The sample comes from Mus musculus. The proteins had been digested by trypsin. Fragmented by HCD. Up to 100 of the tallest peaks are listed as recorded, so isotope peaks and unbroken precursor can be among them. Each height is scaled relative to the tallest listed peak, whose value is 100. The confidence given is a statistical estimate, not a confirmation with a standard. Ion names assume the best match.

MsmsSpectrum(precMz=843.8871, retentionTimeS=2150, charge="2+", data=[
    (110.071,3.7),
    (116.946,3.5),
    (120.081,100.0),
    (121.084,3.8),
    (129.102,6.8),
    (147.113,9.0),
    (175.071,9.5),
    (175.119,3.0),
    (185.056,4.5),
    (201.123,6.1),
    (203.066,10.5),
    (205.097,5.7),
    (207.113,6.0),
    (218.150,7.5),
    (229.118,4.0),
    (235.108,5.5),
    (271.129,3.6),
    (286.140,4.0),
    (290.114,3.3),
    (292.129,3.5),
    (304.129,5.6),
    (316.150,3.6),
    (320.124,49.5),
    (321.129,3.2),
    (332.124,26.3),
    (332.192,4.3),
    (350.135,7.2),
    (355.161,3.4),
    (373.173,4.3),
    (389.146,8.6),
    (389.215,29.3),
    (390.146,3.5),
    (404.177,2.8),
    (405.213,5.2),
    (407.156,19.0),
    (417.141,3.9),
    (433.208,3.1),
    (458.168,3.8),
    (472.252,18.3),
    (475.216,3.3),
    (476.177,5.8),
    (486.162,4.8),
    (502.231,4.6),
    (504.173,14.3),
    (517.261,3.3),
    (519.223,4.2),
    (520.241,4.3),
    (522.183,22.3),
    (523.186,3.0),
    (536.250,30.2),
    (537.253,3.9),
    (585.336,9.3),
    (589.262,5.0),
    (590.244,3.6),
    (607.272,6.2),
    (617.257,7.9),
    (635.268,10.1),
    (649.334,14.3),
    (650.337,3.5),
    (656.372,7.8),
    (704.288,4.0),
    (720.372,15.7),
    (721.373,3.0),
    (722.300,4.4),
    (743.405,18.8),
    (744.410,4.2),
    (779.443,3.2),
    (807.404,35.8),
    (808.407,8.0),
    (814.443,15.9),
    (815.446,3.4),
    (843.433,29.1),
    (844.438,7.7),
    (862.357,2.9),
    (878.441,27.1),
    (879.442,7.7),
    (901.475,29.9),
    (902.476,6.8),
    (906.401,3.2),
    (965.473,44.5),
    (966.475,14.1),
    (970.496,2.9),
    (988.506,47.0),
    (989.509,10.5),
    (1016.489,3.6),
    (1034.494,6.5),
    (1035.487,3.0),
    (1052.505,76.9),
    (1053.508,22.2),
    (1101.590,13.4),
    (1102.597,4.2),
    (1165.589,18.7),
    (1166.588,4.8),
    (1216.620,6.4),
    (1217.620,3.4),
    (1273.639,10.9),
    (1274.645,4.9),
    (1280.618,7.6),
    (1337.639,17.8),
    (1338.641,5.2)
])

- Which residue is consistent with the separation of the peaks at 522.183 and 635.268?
  Observed difference: 113.085. Matching residue: leucine or isoleucine (L/I). Residue mass: 113.084.

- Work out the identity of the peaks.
  147.11: y1 +K
218.15: y2 +A
332.19: y3 +N
389.22: y4 +G
536.25: y5 +M(ox)
649.33: y6 +I
720.37: y7 +A
807.40: y8 +S
878.44: y9 +A
965.47: y10 +S
1052.51: y11 +S
1165.59: y12 +L
1280.62: y13 +D
1337.64: y14 +G
203.07: b2 +DS
350.14: b3 +F
407.16: b4 +G
522.18: b5 +D
635.27: b6 +L
722.30: b7 +S
129.10: y1-H2O
201.12: y2-NH3
472.25: y5-CH4SO
519.22: y5-NH3
585.34: y6-CH4SO
656.37: y7-CH4SO
743.41: y8-CH4SO
814.44: y9-CH4SO
901.48: y10-CH4SO
988.51: y11-CH4SO
1034.49: y11-H2O
1101.59: y12-CH4SO
1216.62: y13-CH4SO
1273.64: y14-CH4SO
185.06: b2-H2O
332.12: b3-H2O
389.15: b4-H2O
504.17: b5-H2O
617.26: b6-H2O
704.29: b7-H2O
862.36: b9-H2O
175.07: a2
607.27: a6
205.10: int. FG
207.11: int. SF-CO
229.12: int. DL
235.11: int. SF
286.14: int. GDL
292.13: int. SFG
316.15: int. DLS
320.12: int. FGD
373.17: int. GDLS
390.15: int. M(ox)GNA
433.21: int. FGDL
120.08: imm F
121.08: imm F 13C
321.13: int. FGD 13C
523.19: b5 13C
537.25: y5 13C
650.34: y6 13C
721.37: y7 13C
744.41: y8-CH4SO 13C
808.41: y8 13C
815.45: y9-CH4SO 13C
879.44: y9 13C
902.48: y10-CH4SO 13C
966.48: y10 13C
989.51: y11-CH4SO 13C
1053.51: y11 13C
1102.60: y12-CH4SO 13C
1166.59: y12 13C
1217.62: y13-CH4SO 13C
1274.65: y14-CH4SO 13C
1338.64: y14 13C

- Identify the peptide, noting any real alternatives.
  DSFGDLSSASAIM(ox)GNAK [0.99]

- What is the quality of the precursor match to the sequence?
  Error in ppm: +1.8 (calculated m/z 843.8856).

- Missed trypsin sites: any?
  Count: 0.